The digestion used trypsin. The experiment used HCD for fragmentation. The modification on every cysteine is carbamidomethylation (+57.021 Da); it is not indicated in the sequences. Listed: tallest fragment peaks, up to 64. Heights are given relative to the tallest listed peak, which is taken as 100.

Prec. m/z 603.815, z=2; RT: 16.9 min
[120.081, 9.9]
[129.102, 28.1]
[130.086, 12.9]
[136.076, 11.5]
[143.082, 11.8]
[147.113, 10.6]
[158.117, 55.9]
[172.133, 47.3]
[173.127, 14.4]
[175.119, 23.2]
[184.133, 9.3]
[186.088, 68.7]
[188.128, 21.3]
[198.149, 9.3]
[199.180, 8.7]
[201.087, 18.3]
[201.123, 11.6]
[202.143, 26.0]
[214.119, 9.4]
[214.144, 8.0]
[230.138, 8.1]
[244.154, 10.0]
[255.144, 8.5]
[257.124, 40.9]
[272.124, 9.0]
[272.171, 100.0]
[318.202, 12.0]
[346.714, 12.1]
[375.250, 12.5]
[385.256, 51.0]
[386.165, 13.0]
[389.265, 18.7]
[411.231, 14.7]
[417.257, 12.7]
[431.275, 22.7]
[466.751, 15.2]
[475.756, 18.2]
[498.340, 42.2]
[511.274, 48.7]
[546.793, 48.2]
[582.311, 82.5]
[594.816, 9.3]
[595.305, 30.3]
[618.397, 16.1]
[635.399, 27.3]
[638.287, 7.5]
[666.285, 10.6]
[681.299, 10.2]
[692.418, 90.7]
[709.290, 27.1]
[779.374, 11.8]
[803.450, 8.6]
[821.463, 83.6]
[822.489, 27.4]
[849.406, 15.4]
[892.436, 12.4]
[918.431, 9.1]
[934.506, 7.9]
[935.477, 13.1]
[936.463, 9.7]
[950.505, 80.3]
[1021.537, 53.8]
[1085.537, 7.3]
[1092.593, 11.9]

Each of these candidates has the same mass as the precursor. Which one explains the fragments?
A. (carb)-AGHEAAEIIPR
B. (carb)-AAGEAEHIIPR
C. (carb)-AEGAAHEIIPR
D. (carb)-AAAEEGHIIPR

Candidate D. Ion types: b and y; matched: 7 for A, 12 for B, 7 for C and 19 for D.

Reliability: 0.99
Matched peaks:
  143.08 internal AA
  175.12 y1
  186.09 b2
  201.09 internal AE
  255.14 y2-NH3
  257.12 b3
  272.12 internal AAE
  272.17 y2
  318.20 y5++
  346.71 y6++
  385.26 y3
  386.17 b4
  411.23 y7++
  466.75 y8-H2O++
  475.76 y8++
  498.34 y4
  511.27 y9++
  546.79 y10++
  595.31 prec-NH3++
  635.40 y5
  681.30 a7
  692.42 y6
  709.29 b7
  803.45 y7-H2O
  821.46 y7
  950.51 y8
  1021.54 y9